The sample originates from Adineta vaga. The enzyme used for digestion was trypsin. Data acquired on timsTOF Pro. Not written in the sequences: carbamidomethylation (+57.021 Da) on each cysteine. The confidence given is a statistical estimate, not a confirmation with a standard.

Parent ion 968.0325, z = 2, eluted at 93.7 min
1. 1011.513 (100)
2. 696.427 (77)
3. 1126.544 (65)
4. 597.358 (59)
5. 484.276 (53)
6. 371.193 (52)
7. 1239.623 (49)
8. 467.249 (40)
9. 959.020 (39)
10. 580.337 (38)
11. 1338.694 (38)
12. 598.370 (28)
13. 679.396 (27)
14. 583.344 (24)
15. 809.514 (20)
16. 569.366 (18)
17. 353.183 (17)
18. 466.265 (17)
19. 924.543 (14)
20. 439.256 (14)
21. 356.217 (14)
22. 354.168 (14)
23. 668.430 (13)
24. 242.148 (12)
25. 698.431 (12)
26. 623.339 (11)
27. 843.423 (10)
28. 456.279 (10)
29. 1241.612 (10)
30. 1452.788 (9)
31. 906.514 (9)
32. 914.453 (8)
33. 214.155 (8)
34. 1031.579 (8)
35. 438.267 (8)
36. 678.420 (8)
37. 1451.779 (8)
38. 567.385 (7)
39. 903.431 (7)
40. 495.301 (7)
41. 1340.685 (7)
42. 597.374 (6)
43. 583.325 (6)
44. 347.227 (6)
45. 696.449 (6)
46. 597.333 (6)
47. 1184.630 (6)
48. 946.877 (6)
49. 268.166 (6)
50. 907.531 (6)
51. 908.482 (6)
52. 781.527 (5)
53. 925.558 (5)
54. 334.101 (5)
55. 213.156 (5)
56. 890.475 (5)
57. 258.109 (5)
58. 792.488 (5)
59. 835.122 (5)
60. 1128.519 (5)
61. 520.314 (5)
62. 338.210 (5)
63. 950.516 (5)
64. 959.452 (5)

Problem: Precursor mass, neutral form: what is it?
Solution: By the relation M = (m/z − 1.00728) × 2, M is 1934.050 Da.

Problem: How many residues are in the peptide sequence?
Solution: Peptide length = 17 residues.

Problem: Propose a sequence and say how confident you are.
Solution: QLEILVIDPAGYEFSLK
Match confidence: 99%

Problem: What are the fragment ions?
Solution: [(1011.513, "y9"), (696.427, "b6"), (1126.544, "y10"), (597.358, "b5"), (484.276, "b4"), (371.193, "b3"), (1239.623, "y11"), (467.249, "b4-NH3"), (959.020, "prec-H2O++"), (580.337, "b5-NH3"), (1338.694, "y12"), (679.396, "b6-NH3"), (809.514, "b7"), (569.366, "a5"), (353.183, "b3-H2O"), (466.265, "b4-H2O"), (924.543, "b8"), (356.217, "int LEI"), (354.168, "b3-NH3"), (668.430, "a6"), (242.148, "b2"), (623.339, "y5"), (843.423, "y7"), (456.279, "a4"), (1452.788, "y13 M+1"), (914.453, "y8"), (214.155, "a2"), (678.420, "b6-H2O"), (1451.779, "y13"), (347.227, "y3"), (792.488, "b7-NH3")]

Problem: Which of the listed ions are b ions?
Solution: b2, b3, b4, b5, b6, b7 and b8.

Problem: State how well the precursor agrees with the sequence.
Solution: The calculated m/z equals 968.0273; accordingly, the error equals +5.4 ppm.